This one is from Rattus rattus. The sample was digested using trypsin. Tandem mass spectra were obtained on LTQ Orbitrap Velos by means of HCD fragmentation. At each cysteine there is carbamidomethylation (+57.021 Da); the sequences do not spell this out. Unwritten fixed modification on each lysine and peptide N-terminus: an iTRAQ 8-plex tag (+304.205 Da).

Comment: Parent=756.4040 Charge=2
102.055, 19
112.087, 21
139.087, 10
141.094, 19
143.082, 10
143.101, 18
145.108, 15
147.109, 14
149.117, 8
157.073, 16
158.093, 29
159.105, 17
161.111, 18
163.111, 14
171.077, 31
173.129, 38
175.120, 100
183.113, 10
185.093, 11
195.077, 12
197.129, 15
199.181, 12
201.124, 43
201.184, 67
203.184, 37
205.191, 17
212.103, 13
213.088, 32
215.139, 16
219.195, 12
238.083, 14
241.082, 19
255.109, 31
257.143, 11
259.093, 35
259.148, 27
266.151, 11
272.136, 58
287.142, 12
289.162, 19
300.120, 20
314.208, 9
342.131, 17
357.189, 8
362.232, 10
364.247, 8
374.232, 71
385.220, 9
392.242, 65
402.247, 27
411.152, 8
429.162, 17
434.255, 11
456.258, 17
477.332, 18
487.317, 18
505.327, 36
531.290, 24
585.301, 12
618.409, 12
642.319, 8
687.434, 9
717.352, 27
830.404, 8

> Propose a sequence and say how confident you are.
  SLISM[Oxidation]EEINR - near certain

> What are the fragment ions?
102.055 immonium E; 112.087 immonium R-NH3; 158.093 y1-NH3; 175.120 y1; 272.136 y2-NH3; 289.162 y2; 314.208 internal LIS; 364.247 a1; 385.220 y3-NH3; 392.242 b1; 402.247 y3; 477.332 a2; 487.317 b2-H2O; 505.327 b2; 531.290 y4; 618.409 b3; 642.319 y5-H2O; 687.434 b4-H2O; 830.404 y7-CH4SO

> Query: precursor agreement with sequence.
Calc. m/z 756.4057, error -2.2 ppm.

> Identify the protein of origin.
Translin-associated protein X (Tsnax, Q9JHB5, Rattus norvegicus), residues 141 to 150.

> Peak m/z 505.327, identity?
m/z 505.327 is due to b2, that is, the first 2 residues (SL), charge 1+.

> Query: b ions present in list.
b1, b2 and b3.